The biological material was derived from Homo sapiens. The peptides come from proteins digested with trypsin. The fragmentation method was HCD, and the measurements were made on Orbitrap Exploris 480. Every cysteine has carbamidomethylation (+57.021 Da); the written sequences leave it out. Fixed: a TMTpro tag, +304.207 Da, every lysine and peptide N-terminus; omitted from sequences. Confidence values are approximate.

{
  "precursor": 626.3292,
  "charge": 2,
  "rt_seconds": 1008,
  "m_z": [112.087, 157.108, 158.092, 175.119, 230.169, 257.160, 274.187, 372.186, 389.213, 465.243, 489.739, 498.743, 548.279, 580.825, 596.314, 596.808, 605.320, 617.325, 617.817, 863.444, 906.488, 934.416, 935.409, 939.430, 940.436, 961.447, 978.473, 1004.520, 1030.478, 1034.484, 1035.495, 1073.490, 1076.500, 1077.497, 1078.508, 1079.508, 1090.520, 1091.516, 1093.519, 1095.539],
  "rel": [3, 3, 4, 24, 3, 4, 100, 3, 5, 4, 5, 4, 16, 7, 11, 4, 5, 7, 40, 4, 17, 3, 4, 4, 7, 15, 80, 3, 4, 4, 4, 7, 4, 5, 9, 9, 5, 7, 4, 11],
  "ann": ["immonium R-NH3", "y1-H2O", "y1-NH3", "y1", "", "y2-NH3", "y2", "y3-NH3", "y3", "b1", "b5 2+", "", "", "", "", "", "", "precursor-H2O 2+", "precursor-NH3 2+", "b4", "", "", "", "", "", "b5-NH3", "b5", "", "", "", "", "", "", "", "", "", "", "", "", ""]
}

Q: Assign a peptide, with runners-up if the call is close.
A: {"CQNRDVR": 0.90}

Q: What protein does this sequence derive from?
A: Lysozyme C (LYZ, P61626), residues 134 to 140.

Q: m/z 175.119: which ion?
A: The ion at m/z 175.119 is y1, corresponding to the last residue (R), charge 1+.

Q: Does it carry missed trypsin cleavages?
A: Count: 1. Location: after R4.

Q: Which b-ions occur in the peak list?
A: b1, b4 and b5.